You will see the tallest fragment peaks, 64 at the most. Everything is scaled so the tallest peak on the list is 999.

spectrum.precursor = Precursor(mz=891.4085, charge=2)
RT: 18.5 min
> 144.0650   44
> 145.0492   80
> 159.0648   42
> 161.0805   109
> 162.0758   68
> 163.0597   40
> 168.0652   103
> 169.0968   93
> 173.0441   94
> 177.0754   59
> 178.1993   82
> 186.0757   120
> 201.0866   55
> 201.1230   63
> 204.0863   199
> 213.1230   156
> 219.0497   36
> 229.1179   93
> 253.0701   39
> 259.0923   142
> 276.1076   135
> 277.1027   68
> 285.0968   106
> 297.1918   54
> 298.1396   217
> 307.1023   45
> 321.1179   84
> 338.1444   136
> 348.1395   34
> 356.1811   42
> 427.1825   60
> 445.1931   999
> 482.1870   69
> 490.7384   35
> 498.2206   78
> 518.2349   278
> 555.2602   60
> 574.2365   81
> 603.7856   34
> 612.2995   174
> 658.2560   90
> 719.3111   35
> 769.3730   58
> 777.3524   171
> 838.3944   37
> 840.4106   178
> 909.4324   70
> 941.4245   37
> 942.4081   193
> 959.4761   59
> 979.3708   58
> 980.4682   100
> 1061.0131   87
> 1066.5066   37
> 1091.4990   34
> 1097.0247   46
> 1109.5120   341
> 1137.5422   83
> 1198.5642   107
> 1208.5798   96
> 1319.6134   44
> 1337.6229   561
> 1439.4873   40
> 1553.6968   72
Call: VEPAKDEAPEAAEPAEE [high, 99%]
PTMs: none
Theoretical neutral mass: 1780.8003 Da
Mass error: +1.2 ppm
Matched intensity: 52%
Bond coverage: 9 of 16
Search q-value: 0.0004
Species: Physcomitrium patens
Order not fixed by the main ion series: V1-E2, P3-E7, P9-E10
Peaks accounted for:
int. PA 169.0968
int. EA 201.0866
a2 201.1230
b2 229.1179
y2-H2O 259.0923
y2 277.1027
int. PAK 297.1918
int. EPA 298.1396
y3 348.1395
y4-H2O 427.1825
y4 445.1931
int. PEAAE 498.2206
y5 574.2365
int. PAKDEA 612.2995
b7 769.3730
y15 2+ 777.3524
b8 840.4106
y9 942.4081
b10 1066.5066
b11 1137.5422
b12 1208.5798
b13-H2O 1319.6134
b13 1337.6229
y15 1553.6968

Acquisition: Sample source (organism): Physcomitrium patens. Endogenous peptide extraction as described previously; LC-MS/MS on a Q Exactive HF. Sample details: material: gametophore; extract: endogenous peptides. Undigested sample; no protease applied. Instrument and fragmentation method: Q Exactive HF, HCD.